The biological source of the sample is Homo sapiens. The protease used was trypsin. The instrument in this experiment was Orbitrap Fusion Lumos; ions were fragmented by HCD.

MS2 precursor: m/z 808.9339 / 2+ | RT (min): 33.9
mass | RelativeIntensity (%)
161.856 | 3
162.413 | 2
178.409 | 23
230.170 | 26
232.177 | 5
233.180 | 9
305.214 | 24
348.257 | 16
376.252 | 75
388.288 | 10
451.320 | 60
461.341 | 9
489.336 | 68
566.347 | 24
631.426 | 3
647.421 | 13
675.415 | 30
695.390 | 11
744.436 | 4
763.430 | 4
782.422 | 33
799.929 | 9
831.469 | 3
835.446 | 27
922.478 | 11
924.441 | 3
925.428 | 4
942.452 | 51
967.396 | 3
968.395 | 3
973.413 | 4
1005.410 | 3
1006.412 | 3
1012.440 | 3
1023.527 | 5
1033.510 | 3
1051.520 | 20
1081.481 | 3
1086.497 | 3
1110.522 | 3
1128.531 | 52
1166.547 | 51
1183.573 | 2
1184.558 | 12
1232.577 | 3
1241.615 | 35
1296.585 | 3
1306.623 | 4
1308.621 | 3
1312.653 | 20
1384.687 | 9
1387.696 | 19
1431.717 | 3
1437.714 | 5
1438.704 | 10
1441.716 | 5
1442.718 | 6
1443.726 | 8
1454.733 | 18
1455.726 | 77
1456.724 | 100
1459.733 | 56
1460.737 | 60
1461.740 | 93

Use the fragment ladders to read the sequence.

Given a precursor m/z of 808.9339 and a charge of 2+, the neutral mass equals 1615.853 Da.

Series: y; read from: C-terminus; start: water plus a proton (19.018):
y1 451.320: +432.302 = K(+304.21)
y2 566.347: +115.027 = D
y3 695.390: +129.043 = E
y4 782.422: +87.032 = S
y5 942.452: +160.030 = C(+57.02)
y6 1128.531: +186.079 = W
y7 1241.615: +113.084 = L/I
Step from the final y ion to the whole peptide (MH+): 375.25 = A with the terminal +304.21

Stepping through the b ions from the N-terminus, beginning from a proton (1.007):
b1 376.252: +375.245 = A with the terminal +304.21
b2 489.336: +113.084 = L/I
b3 675.415: +186.079 = W
b4 835.446: +160.031 = C(+57.02)
b5 922.478: +87.032 = S
b6 1051.520: +129.042 = E
b7 1166.547: +115.027 = D
Gap between the last b ion and the whole peptide (MH+, less water): 432.30 = K(+304.21)

For the matched peptide, [TMTpro]-ALWC[Carbamidomethyl]SEDK[TMTpro], the calculated mass is 1615.853 Da. Caveat: nothing in these steps tells L from I.

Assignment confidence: very strong, 99%
Fragment matches: y1 (451.320), y2 (566.347), y3 (695.390), y4 (782.422), y5 (942.452), y6 (1128.531), y7 (1241.615), b1 (376.252), b2 (489.336), b3 (675.415), b4 (835.446), b5 (922.478), b6 (1051.520), b7 (1166.547), y5-H2O (924.441), y5-NH3 (925.428), y6-H2O (1110.522), b6-H2O (1033.510), a1 (348.257), a2 (461.341), a3 (647.421), a6 (1023.527), parent-H2O++ (799.929), cleaved tag (305.214)